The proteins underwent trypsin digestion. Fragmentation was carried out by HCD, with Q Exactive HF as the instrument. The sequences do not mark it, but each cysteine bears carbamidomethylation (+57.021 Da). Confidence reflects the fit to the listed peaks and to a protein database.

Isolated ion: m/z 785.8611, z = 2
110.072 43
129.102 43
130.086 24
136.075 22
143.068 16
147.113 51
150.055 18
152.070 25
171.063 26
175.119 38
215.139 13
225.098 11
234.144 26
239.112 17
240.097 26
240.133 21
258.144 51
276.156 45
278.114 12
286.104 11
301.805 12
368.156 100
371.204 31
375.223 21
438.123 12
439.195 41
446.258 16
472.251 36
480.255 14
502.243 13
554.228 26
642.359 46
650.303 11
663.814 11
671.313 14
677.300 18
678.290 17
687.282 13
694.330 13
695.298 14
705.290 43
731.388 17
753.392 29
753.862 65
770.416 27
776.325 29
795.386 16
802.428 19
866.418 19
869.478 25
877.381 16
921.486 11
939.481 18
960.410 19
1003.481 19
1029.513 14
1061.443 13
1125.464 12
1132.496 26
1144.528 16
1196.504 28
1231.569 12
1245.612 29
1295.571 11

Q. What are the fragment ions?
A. immonium H (110.072), y1-H2O (129.102), y1-NH3 (130.086), y1 (147.113), b2 (240.097), y2-H2O (258.144), y2 (276.156), b3 (368.156), y3 (375.223), b4 (439.195), y4 (446.258), y9^2+ (502.243), b10-H2O^2+ (554.228), a6 (677.300), b6-H2O (687.282), b6 (705.290), y7-CH4SO (731.388), p-CH4SO^2+ (753.862), b7 (776.325), y7 (795.386), y8-CH4SO (802.428), y8 (866.418), b8 (877.381), y9-CH4SO (939.481), b9-H2O (960.410), y9 (1003.481), b10 (1125.464), b11-CH4SO (1132.496), b11 (1196.504), b12-CH4SO (1231.569), b12 (1295.571)

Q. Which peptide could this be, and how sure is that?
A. (-17.03)-QQQAEHATTM(+15.99)AVEK, almost certain, 99%

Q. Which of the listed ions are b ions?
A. b2, b3, b4, b6, b7, b8, b10, b11 and b12.

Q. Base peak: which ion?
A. Ion b3 is the peak at m/z 368.156: the first 3 residues (QQQ), charge 1+.

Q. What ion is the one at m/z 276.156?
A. At m/z 276.156 the ion is y2, which denotes the last 2 residues (EK), charge 1+.

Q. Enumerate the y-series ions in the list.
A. y1, y2, y3, y4, y7, y8 and y9.